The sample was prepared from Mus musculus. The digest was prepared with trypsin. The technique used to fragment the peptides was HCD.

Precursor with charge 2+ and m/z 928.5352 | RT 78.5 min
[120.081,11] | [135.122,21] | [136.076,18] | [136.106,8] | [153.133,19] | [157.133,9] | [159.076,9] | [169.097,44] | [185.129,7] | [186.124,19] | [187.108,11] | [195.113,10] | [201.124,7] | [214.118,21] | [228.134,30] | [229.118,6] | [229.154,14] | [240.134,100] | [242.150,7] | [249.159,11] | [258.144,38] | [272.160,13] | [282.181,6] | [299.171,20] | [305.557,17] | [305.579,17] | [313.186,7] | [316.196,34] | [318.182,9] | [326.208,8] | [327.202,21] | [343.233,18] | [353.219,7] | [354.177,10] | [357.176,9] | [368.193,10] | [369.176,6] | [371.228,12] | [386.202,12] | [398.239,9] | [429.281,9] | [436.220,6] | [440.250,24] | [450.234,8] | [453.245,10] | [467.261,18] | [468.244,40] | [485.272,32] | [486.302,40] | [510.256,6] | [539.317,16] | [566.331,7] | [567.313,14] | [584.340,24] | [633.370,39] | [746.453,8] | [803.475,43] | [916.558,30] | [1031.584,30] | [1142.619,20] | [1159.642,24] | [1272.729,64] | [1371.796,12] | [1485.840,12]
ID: VSALNVLQDLGLFGLYK[+6.0201], probability 0.99
Chemical formula: C81[13C]6H140N20O24 | Theoretical neutral mass: 1855.0551 Da | Error: +0.4 ppm | Matched intensity: 85% | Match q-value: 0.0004 | From protein: Electrogenic aspartate/glutamate antiporter SLC25A12, mitochondrial (Slc25a12, Q8BH59) | Residues: 466-482 | Organism: Mus musculus | Measured neutral mass: 1855.056 Da | Order taken from the database: V1-S2
Peak labels: 120.08 (F immonium); 135.12 (y1-H2O); 136.08 (Y immonium); 136.11 (y1-NH3); 153.13 (y1); 157.13 (int AL-CO); 159.08 (int SA); 169.10 (b2-H2O); 185.13 (int AL); 186.12 (int NV-CO); 187.11 (b2); 201.12 (int DL-CO); 214.12 (int NV); 228.13 (int LN); 229.12 (int DL); 240.13 (b3-H2O); 242.15 (int LQ); 258.14 (b3); 272.16 (int SAL); 299.17 (y2-NH3); 316.20 (y2); 318.18 (int GLF); 327.20 (int LNV); 343.23 (a4); 353.22 (b4-H2O); 357.18 (int LQD); 371.23 (b4); 386.20 (int SALN); 398.24 (int ALNV); 429.28 (y3); 467.26 (b5-H2O); 468.24 (b5-NH3); 485.27 (b5); 486.30 (y4); 566.33 (b6-H2O); 567.31 (b6-NH3); 584.34 (b6); 633.37 (y5); 746.45 (y6); 803.48 (y7); 916.56 (y8); 1031.58 (y9); 1142.62 (y10-NH3); 1159.64 (y10); 1272.73 (y11); 1371.80 (y12); 1485.84 (y13)